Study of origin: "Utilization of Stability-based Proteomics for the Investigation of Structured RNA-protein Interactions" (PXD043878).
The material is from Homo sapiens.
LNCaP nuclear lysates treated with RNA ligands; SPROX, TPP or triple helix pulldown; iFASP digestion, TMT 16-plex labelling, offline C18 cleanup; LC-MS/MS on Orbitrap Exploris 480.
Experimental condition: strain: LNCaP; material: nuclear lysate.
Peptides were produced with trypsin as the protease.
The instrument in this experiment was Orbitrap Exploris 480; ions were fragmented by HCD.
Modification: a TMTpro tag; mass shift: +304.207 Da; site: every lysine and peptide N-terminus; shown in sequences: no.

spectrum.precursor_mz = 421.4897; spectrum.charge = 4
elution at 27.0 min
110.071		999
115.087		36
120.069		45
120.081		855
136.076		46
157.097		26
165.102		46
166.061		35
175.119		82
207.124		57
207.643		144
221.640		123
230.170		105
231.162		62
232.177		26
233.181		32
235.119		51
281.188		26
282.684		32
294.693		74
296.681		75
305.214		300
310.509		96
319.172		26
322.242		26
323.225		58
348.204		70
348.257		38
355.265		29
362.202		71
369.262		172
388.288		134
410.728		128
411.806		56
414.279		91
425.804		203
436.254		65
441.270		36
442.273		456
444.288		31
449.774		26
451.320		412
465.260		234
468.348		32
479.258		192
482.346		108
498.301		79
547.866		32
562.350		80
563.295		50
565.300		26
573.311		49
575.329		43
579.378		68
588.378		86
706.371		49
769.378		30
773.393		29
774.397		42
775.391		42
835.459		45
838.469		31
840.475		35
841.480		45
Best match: RMMPHFQK [high, 99%]
Modified residues: only the fixed ones
Formula: C63[13C]14H125N17[15N]4O16S2
Precursor error: -6.4 ppm
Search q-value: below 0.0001
Protein match: Protein disulfide-isomerase A5 (PDIA5, Q14554)
Location: 187-194
Species: Homo sapiens
Fragment ions:
y1	451.320
y2	579.378
b1^2+	231.162
b2^2+	296.681
b3^2+	362.202
b4^2+	410.728
b5^2+	479.258
y2-17	562.350
b2-17	575.329
b3-17	706.371
int(PH-28)	207.124
int(PH)	235.119
H immonium	110.071
F immonium	120.081
whole tag	305.214